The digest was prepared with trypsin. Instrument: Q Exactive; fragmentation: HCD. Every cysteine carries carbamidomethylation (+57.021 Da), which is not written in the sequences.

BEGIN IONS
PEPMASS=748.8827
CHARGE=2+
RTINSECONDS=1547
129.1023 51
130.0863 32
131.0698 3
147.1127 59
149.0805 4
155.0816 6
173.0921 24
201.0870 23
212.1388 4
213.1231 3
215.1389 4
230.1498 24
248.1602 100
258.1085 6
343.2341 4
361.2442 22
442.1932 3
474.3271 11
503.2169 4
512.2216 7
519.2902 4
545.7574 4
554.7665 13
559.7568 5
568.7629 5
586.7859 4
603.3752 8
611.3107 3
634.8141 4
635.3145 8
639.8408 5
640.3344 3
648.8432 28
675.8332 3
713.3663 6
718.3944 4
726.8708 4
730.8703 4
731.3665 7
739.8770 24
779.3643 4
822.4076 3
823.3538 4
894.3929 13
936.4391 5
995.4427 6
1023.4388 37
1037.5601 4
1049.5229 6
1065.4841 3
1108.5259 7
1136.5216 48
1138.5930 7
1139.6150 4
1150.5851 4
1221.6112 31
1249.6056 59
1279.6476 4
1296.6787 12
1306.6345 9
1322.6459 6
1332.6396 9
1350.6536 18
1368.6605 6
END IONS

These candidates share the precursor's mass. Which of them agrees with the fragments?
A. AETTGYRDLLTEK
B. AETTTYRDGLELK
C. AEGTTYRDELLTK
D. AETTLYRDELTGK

(C)

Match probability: 0.99
Identified fragments: y1-H2O 129.1023, y1-NH3 130.0863, y1 147.1127, a2 173.0921, b2 201.0870, int LT 215.1389, y2-H2O 230.1498, y2 248.1602, b3 258.1085, y3-H2O 343.2341, y3 361.2442, b5-H2O 442.1932, y4 474.3271, b9-H2O++ 503.2169, b9++ 512.2216, y8++ 519.2902, b10-H2O++ 559.7568, b10++ 568.7629, y5 603.3752, y11-H2O++ 639.8408, y11-NH3++ 640.3344, y11++ 648.8432, b12++ 675.8332, y12++ 713.3663, y6 718.3944, precursor-H2O++ 739.8770, b7 779.3643, b8 894.3929, a9 995.4427, b9 1023.4388, y8 1037.5601, a10 1108.5259, b10 1136.5216, a11 1221.6112, b11 1249.6056, y11-NH3 1279.6476, y11 1296.6787, b12-H2O 1332.6396, b12 1350.6536